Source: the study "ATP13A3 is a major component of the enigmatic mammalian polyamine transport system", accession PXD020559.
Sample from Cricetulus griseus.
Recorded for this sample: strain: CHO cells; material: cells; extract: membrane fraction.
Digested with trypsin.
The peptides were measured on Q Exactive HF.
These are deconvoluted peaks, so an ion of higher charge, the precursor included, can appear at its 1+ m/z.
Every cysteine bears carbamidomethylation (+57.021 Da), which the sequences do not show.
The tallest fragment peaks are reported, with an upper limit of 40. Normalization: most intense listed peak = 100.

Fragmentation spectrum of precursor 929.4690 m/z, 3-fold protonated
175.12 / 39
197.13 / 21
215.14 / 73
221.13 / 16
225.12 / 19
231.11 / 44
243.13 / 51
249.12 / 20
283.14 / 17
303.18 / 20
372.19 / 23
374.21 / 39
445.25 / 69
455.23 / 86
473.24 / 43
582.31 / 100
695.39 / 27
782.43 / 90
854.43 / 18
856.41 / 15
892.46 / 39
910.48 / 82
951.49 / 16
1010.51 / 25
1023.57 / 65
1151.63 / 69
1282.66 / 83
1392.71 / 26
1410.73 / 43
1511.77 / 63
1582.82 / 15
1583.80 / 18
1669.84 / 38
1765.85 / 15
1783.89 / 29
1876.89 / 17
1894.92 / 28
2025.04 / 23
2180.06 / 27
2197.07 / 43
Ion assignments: 175.12 -> y1 +R, 303.18 -> y2 +Q, 374.21 -> y3 +A, 445.25 -> y4 +A, 582.31 -> y5 +H, 695.39 -> y6 +L, 782.43 -> y7 +S, 910.48 -> y8 +Q, 1023.57 -> y9 +L, 1151.63 -> y10 +Q, 1282.66 -> y11 +M, 1410.73 -> y12 +Q, 1511.77 -> y13 +T, 1582.82 -> y14 +A, 1669.84 -> y15 +S, 1783.89 -> y16 +N, 892.46 -> y16++, 2025.04 -> y18 +LQ, 2197.07 -> y20 +GD, 243.13 -> b2 +EL, 1876.89 -> b17, 283.14 -> y5-NH3++, 1392.71 -> y12-H2O, 1894.92 -> y17-NH3, 2180.06 -> y20-NH3, 225.12 -> b2-H2O, 372.19 -> b3-H2O, 473.24 -> b4-H2O, 215.14 -> a2, 221.13 -> internal FT-CO, 231.11 -> internal FT-H2O, 249.12 -> internal FT
Best match: ELFTVGDLQNSATQMQLQSLHAAQR 99%
PTMs: none | Chemical formula: C118H192N36O40S | Calculated monoisotopic mass: 2785.3817 Da | Bonds covered: 19 of 24 | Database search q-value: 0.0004 | From protein: DNA excision repair protein ERCC-6-like (Ercc6l, G3I0H1) | Organism: Cricetulus griseus | Neutral mass: 2785.385 Da